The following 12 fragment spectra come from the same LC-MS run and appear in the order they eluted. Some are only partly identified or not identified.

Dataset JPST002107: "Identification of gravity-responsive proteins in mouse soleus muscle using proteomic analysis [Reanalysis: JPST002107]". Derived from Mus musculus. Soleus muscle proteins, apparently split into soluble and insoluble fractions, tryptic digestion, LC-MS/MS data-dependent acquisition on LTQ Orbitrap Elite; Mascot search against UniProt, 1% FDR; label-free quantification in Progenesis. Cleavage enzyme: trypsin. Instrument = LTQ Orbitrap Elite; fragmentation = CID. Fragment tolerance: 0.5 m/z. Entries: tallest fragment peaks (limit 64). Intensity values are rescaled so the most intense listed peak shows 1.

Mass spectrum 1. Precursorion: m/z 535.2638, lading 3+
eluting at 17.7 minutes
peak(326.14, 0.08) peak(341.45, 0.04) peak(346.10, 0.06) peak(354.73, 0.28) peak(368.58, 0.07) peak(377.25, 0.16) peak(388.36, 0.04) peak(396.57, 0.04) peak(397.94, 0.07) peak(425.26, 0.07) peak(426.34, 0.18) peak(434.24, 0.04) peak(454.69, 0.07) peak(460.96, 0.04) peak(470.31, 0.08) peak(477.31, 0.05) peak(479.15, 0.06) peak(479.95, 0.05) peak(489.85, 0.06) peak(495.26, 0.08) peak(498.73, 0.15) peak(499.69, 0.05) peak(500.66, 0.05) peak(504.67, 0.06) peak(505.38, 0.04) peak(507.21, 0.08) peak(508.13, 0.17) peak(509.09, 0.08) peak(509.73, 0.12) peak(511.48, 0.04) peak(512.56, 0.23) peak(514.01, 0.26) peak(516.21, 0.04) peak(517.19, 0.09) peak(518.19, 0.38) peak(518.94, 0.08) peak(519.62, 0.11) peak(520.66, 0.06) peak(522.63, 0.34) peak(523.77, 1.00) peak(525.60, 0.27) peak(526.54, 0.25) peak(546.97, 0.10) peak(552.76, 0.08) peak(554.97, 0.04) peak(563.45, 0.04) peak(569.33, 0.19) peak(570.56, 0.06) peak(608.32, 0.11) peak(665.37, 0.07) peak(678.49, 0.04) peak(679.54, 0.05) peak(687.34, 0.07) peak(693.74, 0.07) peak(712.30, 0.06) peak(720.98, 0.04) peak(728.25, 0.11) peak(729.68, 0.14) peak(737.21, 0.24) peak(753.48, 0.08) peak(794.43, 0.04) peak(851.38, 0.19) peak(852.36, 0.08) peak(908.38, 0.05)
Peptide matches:
* [Carbamidomethyl]-KVLGNPSNEEM[Oxidation]NAK (confidence 45%)
* K[Carbamidomethyl]VLGNPSNEEM[Oxidation]NAK (confidence 20%)
Positional isomers that this scan does not fully resolve.
Fragment matches for the first candidate: 377.25 b7++, 426.34 y7++, 434.24 b8++, 479.15 y4+, 498.73 b9++, 518.19 y9++, 563.45 b10++, 569.33 b5+, 608.32 y5+, 729.68 b13++, 737.21 y6+, 753.48 b7+, 851.38 y7+, 852.36 y7+ 13C

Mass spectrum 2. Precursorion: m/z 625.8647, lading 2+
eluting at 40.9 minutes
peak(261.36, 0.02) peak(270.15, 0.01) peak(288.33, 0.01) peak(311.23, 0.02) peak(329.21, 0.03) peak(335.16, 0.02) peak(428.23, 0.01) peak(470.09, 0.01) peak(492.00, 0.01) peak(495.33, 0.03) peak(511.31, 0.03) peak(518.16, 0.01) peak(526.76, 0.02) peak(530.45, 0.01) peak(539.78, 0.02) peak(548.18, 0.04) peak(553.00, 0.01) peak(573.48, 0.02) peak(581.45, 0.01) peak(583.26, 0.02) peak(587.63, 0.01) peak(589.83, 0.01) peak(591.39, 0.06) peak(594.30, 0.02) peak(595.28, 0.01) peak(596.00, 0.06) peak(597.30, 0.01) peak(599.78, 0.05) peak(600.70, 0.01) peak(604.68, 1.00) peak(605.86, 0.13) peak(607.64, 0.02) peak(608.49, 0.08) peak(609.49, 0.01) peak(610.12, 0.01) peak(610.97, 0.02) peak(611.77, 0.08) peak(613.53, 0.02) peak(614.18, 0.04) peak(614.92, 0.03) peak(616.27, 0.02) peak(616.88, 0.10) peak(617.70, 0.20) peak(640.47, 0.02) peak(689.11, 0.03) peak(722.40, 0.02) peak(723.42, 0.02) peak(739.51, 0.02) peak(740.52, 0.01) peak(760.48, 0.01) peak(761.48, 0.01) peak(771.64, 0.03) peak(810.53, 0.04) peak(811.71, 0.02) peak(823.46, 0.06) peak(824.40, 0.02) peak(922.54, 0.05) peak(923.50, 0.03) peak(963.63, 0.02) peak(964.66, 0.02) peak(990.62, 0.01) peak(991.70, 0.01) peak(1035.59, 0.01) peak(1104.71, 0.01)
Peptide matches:
* GVLK[Carbamyl]AVEHINK (confidence 85%)
Elemental formula: C55H95N17O16 | Protein: Beta-enolase (Eno3, P21550)
Fragment matches: 495.33 b5-NH3+, 511.31 y4+, 548.18 y9++, 594.30 b6-NH3+, 616.88 precursor-H2O++, 640.47 y5+, 810.53 y7+, 811.71 y7+ 13C

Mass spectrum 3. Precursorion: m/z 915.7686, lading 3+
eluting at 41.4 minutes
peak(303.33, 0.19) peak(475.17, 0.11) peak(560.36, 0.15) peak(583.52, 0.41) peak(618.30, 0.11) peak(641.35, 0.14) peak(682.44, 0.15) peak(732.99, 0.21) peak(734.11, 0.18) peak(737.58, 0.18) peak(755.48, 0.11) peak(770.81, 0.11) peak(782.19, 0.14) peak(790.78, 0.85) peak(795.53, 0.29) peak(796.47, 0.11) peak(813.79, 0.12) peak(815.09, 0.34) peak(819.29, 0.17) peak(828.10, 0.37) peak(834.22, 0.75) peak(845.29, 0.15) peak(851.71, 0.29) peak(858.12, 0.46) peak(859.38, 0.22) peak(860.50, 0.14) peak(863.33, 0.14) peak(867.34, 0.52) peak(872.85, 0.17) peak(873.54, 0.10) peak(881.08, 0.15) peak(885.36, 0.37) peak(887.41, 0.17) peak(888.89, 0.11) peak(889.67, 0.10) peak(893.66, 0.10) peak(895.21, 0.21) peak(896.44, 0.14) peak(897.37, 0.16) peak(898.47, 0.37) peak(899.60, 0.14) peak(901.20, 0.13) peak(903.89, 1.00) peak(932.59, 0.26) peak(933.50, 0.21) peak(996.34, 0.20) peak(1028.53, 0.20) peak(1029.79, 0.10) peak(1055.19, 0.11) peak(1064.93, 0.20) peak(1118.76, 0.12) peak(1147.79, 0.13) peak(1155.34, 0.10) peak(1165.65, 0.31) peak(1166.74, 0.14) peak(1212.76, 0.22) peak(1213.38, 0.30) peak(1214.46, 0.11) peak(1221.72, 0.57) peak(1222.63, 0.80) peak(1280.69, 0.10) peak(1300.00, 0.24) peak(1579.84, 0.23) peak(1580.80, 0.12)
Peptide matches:
* LRQFHLHWGSSDDHGSEHTVDGVK picked at isotope +1 (confidence 70%)
* LRQ[Deamidated]FHLHWGSSDDHGSEHTVDGVK (confidence 15%)
Either deamidation, or the instrument picked a heavier isotope.
Protein: Carbonic anhydrase 3 (Ca3, P16015)
Fragment matches for the first candidate: 303.33 y3+, 583.52 y11++, 618.30 y6+, 682.44 b5+, 732.99 b12++ or y14-H2O++, 755.48 y7+, 790.78 b13++, 795.53 b6+, 796.47 b6+ 13C, 813.79 y16++, 815.09 b21+++, 859.38 b14++, 887.41 b15++, 932.59 b7+, 1028.53 y10+, 1055.19 b18-H2O++, 1118.76 b8+, 1155.34 b20-H2O++, 1165.65 y11+, 1166.74 y11+ 13C, 1212.76 b21-H2O++, 1221.72 b21++, 1280.69 y12+, 1300.00 b23++, 1579.84 b13+, 1580.80 b13+ 13C

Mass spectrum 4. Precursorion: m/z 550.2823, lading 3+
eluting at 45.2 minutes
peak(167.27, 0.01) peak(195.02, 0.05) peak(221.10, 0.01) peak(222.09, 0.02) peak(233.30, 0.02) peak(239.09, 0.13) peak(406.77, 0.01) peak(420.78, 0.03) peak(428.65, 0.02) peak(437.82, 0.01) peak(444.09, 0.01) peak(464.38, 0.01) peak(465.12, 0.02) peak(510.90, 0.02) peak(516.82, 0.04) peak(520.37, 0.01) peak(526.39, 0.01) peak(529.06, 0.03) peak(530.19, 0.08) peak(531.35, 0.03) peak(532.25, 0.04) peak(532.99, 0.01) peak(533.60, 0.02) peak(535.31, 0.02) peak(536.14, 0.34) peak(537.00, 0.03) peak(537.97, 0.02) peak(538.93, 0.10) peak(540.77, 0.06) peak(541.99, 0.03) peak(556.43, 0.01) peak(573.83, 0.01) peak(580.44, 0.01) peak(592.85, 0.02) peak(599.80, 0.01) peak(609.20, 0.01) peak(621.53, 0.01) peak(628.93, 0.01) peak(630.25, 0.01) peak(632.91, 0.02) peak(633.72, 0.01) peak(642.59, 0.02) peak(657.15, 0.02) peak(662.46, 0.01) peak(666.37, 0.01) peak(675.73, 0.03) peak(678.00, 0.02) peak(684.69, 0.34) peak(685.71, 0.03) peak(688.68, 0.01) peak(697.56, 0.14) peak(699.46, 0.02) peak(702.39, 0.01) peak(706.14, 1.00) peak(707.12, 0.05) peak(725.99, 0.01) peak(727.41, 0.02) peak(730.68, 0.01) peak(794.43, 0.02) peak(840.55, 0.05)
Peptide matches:
* THPETLDKFDK[Carbamyl]FK (confidence 60%)
* THPETLDK[Carbamyl]FDKFK (confidence 20%)
Positional isomers that this scan does not fully resolve.
Fragment matches for the first candidate: 239.09 b2+, 516.82 y12+++, 535.31 b9++, 706.14 y11++, 727.41 y5+

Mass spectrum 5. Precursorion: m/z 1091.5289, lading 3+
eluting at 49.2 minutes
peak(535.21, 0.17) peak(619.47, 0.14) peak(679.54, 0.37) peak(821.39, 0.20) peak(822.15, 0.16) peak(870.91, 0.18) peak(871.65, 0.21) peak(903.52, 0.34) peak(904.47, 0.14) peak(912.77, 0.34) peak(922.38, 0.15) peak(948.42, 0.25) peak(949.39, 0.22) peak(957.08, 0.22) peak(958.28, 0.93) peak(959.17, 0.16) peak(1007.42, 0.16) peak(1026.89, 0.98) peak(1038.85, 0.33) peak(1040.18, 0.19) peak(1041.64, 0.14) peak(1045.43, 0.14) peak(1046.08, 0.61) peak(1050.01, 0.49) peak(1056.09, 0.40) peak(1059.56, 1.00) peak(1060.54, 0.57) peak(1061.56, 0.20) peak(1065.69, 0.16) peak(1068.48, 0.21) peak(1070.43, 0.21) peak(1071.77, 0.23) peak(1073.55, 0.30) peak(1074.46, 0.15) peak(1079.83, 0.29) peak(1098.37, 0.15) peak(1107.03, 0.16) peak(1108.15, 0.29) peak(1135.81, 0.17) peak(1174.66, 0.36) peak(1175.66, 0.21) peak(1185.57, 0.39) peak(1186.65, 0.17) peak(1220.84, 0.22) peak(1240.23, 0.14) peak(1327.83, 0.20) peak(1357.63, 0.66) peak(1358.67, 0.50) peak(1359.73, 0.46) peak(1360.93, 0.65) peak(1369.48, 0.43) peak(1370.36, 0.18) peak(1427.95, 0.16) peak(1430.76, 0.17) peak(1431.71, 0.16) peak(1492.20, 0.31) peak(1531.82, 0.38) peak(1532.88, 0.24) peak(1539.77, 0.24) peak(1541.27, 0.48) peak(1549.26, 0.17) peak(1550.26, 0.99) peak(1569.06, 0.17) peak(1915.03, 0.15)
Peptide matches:
* HGGPADEERHVGDLGNVTAGKDGVANVSIEDR picked at isotope +1 (confidence 85%)
Elemental formula: C134H215N45O51 | Protein: Superoxide dismutase [Cu-Zn] (Sod1, P08228)
Fragment matches: 535.21 b6+, 619.47 y5+, 679.54 b13++, 821.39 b16++, 870.91 b17++, 903.52 y8+, 904.47 y8+ 13C, 957.08 b19++, 958.28 y19++, 1026.89 y30+++, 1059.56 y10+, 1060.54 y10+ 13C, 1068.48 b10-H2O+, 1107.03 b22++, 1135.81 b23++, 1174.66 y11+, 1175.66 y11+ 13C, 1185.57 b11+, 1186.65 b11+ 13C, 1220.84 b25++, 1240.23 y24++, 1357.63 b13+, 1358.67 b13+ 13C, 1359.73 y13+, 1369.48 y26++, 1430.76 y14+, 1431.71 y14+ 13C, 1492.20 b30++, 1531.82 y15+, 1532.88 y15+ 13C, 1549.26 b31++, 1915.03 y19+

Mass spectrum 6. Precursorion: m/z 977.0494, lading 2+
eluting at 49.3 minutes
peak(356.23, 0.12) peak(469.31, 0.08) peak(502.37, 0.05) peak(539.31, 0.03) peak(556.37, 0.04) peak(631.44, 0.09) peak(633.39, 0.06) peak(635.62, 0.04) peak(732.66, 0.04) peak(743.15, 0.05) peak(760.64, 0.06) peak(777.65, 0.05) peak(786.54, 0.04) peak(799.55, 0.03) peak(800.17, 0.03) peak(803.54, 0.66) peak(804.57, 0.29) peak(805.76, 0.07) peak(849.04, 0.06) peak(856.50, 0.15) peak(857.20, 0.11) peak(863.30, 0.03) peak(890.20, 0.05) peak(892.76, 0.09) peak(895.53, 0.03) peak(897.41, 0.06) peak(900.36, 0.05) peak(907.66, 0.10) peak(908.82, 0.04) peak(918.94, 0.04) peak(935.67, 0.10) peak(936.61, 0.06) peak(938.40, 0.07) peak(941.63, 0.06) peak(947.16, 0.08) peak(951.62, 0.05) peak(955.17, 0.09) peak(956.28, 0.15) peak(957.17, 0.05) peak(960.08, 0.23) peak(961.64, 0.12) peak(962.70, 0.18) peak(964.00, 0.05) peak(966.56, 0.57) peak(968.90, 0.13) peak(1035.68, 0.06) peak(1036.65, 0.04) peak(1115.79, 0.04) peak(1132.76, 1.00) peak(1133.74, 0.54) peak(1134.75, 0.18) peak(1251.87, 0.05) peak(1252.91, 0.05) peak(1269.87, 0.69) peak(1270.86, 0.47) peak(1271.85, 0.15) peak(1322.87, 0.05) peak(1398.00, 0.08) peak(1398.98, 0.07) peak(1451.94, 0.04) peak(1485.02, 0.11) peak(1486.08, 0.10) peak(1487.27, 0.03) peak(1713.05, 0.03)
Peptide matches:
* [Carbamidomethyl]-LANLSKHPKFEEILTR (confidence 70%)
Fragment matches: 356.23 b3+, 469.31 b4+, 502.37 y4+, 539.31 b5-NH3+, 556.37 b5+, 631.44 y5+, 635.62 y10++, 743.15 y12++, 760.64 y6+, 799.55 y13++, 803.54 b7-H2O+, 856.50 y14++, 907.66 y7+, 908.82 y7+ 13C, 1035.68 y8+, 1036.65 y8+ 13C, 1115.79 y9-NH3+, 1132.76 y9+, 1133.74 y9+ 13C, 1251.87 y10-H2O+, 1252.91 y10-NH3+, 1269.87 y10+, 1270.86 y10+ 13C, 1322.87 b11+, 1398.00 y11+, 1398.98 y11+ 13C, 1451.94 b12+, 1485.02 y12+, 1486.08 y12+ 13C

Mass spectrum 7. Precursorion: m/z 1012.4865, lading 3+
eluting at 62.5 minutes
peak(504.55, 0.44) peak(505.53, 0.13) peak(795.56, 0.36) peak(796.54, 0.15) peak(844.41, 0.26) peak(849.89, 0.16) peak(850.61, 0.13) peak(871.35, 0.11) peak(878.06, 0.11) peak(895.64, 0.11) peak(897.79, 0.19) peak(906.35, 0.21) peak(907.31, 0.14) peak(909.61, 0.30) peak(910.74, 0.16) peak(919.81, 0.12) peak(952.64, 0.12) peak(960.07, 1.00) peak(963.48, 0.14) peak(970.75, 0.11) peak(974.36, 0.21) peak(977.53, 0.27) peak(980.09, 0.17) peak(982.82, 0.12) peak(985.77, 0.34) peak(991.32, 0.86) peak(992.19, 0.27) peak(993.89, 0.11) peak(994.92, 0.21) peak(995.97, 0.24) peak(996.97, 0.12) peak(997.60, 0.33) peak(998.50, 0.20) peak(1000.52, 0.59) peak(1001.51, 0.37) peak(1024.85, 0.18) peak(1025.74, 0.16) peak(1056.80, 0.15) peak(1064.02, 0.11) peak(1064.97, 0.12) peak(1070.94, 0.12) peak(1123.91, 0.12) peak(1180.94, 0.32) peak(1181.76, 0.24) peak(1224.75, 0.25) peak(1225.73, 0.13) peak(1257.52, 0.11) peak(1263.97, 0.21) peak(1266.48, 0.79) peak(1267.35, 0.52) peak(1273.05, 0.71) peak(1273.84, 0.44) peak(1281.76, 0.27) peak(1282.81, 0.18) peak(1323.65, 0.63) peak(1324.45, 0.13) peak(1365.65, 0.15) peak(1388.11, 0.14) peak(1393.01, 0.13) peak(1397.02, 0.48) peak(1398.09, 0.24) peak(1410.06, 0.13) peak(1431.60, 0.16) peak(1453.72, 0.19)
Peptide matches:
* NKM[Oxidation]TPSGYTLDQC[Carbamidomethyl]IQTGVDNPGHPFIK picked at isotope +1 (confidence 25%)
* NKM[Oxidation]TPSGYTLDQ[Deamidated]C[Carbamidomethyl]IQTGVDNPGHPFIK (confidence 25%)
* NKM[Oxidation]TPSGYTLDQC[Carbamidomethyl]IQTGVDN[Deamidated]PGHPFIK (confidence 15%)
* NKM[Oxidation]TPSGYTLDQC[Carbamidomethyl]IQ[Deamidated]TGVDNPGHPFIK (confidence 10%)
Fragment matches for the first candidate: 504.55 y4+, 505.53 y4+ 13C, 795.56 y7+, 796.54 y7+ 13C, 895.64 b8+, 906.35 y16++, 909.61 y8+, 910.74 y8+ 13C, 963.48 y17++, 974.36 y26+++, 1070.94 y19++, 1180.94 y21++ or y11+, 1224.75 b11+, 1225.73 b11+ 13C, 1266.48 b23++, 1273.05 y23++, 1281.76 y12+, 1282.81 y12+ 13C, 1397.02 y25++

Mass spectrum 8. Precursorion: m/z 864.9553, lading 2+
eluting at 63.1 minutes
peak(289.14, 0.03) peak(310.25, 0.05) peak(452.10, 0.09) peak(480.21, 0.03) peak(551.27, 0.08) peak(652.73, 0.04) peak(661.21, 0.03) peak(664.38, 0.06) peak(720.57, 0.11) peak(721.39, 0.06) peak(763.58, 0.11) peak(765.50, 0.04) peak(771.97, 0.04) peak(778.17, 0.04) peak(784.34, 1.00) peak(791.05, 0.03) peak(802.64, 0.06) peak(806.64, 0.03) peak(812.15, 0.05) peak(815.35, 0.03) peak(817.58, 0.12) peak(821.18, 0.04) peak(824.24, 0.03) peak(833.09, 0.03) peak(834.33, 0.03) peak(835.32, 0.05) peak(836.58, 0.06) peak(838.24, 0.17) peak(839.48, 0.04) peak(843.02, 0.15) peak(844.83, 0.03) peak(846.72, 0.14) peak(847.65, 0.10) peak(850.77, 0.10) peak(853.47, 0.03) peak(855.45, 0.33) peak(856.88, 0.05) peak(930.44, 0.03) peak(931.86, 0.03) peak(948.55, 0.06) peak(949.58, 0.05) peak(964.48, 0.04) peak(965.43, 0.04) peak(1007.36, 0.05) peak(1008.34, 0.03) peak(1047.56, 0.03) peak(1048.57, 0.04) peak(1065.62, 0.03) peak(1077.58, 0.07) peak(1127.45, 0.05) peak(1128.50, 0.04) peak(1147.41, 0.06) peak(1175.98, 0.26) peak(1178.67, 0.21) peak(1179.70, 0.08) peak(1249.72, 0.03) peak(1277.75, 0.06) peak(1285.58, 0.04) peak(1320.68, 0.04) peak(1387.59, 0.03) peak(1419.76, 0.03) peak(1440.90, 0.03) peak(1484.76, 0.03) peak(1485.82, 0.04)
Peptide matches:
* C[Carbamidomethyl]QYVTEK[Carbamidomethyl]VLAAVYK (confidence 65%)
* C[Carbamidomethyl]QYVTE[Carbamidomethyl]KVLAAVYK (confidence 10%)
Positional isomers that this scan does not fully resolve.
Fragment matches for the first candidate: 289.14 b2+, 310.25 y2+, 452.10 b3+, 480.21 y4+, 664.38 y6+, 763.58 y7+, 855.45 precursor-H2O++, 948.55 y8+, 1047.56 b8-H2O+, 1065.62 b8+, 1077.58 y9+, 1178.67 y10+, 1179.70 y10+ 13C, 1249.72 b10+, 1277.75 y11+, 1320.68 b11+, 1419.76 b12+, 1440.90 y12+

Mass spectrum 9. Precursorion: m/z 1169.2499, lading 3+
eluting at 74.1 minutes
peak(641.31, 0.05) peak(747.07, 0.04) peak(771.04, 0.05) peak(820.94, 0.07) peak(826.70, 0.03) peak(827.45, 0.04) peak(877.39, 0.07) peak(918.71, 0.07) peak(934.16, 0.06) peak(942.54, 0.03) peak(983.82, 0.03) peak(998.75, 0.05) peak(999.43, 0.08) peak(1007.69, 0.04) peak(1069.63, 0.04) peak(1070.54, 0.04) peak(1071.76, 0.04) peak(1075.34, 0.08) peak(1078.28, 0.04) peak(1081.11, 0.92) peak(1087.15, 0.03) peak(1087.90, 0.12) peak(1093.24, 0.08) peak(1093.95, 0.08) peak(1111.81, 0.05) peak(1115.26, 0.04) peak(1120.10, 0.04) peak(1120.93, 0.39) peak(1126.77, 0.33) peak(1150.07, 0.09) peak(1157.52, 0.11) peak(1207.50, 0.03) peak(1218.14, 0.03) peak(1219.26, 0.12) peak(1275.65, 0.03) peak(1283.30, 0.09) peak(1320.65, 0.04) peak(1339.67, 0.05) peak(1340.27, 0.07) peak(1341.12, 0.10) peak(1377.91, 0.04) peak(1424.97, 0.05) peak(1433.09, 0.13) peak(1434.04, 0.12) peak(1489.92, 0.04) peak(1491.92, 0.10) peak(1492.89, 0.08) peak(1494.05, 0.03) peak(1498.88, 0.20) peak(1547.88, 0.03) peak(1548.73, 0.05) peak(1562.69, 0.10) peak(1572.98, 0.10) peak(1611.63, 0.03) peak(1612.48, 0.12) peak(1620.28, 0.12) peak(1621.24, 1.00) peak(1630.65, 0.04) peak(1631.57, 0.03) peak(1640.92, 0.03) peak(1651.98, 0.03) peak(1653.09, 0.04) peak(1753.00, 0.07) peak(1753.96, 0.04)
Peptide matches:
* AGHPFMWNEHLGYVLTC[Carbamidomethyl]PSN[Deamidated]LGTGLRGGVHVK (confidence 65%)
* AGHPFMWNEHLGYVLTC[Carbamidomethyl]PSNLGTGLR[Deamidated]GGVHVK (confidence 10%)
Positional isomers that this scan does not fully resolve.
Fragment matches for the first candidate: 641.31 b6+, 747.07 y15++, 771.04 b13++, 827.45 b7+, 934.16 y18++, 1007.69 b17++, 1070.54 b9+, 1081.11 y29+++, 1087.90 b30+++, 1093.95 y21++, 1120.93 b31+++, 1126.77 y30+++, 1150.07 y22++, 1207.50 b10+, 1283.30 y24++, 1320.65 b11+, 1340.27 y25++, 1433.09 y26++, 1498.88 y27++, 1562.69 b29++, 1621.24 y29++, 1753.00 b15+

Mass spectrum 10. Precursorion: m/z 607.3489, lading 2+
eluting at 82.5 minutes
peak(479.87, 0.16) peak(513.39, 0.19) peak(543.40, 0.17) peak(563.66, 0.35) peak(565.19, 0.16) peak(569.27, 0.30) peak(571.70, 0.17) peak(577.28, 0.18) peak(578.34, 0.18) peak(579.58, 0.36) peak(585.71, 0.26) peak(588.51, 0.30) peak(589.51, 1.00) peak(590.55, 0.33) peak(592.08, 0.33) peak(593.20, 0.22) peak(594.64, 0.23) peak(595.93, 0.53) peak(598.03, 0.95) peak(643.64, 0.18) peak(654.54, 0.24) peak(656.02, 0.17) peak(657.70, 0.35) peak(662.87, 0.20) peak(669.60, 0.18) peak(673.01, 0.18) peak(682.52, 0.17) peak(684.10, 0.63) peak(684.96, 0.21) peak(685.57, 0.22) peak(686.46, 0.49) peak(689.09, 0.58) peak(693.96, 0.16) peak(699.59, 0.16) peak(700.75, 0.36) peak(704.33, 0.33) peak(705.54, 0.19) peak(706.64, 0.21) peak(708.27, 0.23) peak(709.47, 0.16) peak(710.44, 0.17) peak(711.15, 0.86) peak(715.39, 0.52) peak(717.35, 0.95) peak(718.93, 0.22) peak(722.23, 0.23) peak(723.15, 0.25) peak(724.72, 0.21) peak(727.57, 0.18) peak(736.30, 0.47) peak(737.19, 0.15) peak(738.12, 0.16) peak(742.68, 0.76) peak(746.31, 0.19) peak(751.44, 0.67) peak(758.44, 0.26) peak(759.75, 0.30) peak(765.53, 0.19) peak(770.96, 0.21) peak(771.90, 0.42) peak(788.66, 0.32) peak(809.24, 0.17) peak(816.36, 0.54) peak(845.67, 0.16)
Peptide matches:
* [Carbamyl]-LVLGDNSLAIR (confidence 35%)
Fragment matches: 788.66 y7+

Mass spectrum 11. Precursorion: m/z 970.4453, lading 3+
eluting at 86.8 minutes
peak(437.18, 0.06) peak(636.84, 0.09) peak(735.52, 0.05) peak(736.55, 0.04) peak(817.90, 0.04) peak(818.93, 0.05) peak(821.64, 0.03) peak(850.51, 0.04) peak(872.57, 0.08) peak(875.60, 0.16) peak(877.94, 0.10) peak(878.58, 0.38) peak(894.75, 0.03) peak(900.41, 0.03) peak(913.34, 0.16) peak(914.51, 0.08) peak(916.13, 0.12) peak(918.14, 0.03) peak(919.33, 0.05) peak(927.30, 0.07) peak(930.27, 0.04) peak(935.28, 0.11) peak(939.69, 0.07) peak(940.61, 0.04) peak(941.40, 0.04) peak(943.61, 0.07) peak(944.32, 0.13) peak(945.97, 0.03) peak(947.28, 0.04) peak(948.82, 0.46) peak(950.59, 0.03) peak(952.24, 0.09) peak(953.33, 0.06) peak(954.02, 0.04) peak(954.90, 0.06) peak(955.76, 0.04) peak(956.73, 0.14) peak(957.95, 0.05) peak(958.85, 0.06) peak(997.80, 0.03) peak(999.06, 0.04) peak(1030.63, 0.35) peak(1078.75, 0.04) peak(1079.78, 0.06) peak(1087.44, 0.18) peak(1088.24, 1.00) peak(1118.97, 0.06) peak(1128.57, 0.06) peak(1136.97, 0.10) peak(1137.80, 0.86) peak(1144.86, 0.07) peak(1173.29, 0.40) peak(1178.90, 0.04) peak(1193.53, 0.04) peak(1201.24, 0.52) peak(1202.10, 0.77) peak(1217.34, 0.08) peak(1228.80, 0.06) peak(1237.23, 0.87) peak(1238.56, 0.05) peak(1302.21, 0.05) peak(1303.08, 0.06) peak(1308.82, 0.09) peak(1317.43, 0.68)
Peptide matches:
* YLC[Carbamidomethyl]AGAVDFYN[Deamidated]NLENFNVDKEAGER (confidence 45%)
* YLC[Carbamidomethyl]AGAVDFYNNLENFN[Deamidated]VDKEAGER (confidence 15%)
* YLC[Carbamidomethyl]AGAVDFYNN[Deamidated]LENFNVDKEAGER (confidence 10%)
* YLC[Carbamidomethyl]AGAVDFYNNLEN[Deamidated]FNVDKEAGER (confidence 10%)
Positional isomers that this scan does not fully resolve.
Protein: Glycogen [starch] synthase, muscle (Gys1, Q9Z1E4)
Fragment matches for the first candidate: 437.18 b3+, 735.52 b7+, 817.90 y14++, 850.51 b8+, 872.57 y23-H2O+++, 875.60 y15++, 878.58 y23+++, 916.13 y24+++, 956.73 y16++, 1030.63 y17++, 1088.24 y18++, 1137.80 y19++, 1173.29 y20++, 1201.24 y21++, 1237.23 y22++, 1317.43 y23++

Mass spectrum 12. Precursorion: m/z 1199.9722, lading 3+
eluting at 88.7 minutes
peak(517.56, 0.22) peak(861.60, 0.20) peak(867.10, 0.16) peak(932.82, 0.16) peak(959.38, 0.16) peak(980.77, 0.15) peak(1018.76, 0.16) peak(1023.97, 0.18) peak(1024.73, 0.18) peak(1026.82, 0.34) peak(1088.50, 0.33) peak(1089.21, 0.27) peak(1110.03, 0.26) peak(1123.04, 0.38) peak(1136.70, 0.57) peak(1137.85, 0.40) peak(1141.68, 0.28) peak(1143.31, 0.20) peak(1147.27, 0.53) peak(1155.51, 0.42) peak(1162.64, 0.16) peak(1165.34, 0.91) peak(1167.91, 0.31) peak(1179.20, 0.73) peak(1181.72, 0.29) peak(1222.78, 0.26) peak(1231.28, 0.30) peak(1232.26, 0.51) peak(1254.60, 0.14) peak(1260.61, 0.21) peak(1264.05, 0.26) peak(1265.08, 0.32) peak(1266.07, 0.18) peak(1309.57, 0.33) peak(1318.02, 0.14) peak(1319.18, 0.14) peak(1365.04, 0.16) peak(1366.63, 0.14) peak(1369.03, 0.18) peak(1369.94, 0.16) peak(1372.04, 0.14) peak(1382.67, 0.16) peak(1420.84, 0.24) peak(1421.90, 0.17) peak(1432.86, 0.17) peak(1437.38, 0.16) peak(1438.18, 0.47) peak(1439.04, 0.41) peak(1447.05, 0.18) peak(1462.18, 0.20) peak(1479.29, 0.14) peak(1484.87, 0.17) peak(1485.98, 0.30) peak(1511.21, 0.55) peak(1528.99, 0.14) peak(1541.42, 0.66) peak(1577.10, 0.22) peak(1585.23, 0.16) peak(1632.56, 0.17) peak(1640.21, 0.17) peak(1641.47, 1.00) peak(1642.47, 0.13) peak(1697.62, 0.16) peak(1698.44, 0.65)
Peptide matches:
* LIASVADDEAAVPNNKITVVGVGQVGM[Oxidation]AC[Carbamidomethyl]AISILGK picked at isotope +1 (confidence 50%)
* LIASVADDEAAVPNN[Deamidated]KITVVGVGQVGM[Oxidation]AC[Carbamidomethyl]AISILGK (confidence 15%)
* LIASVADDEAAVPNNKITVVGVGQ[Deamidated]VGM[Oxidation]AC[Carbamidomethyl]AISILGK (confidence 10%)
* LIASVADDEAAVPN[Deamidated]NKITVVGVGQVGM[Oxidation]AC[Carbamidomethyl]AISILGK (confidence 10%)
Fragment matches for the first candidate: 517.56 y5+, 861.60 y8+ or b17++, 1089.21 b22++, 1136.70 y11+, 1137.85 y11+ 13C, 1155.51 b12+, 1181.72 b24++, 1231.28 b25++, 1366.63 b14+, 1369.03 b28++, 1420.84 y14+, 1421.90 y14+ 13C, 1697.62 b34++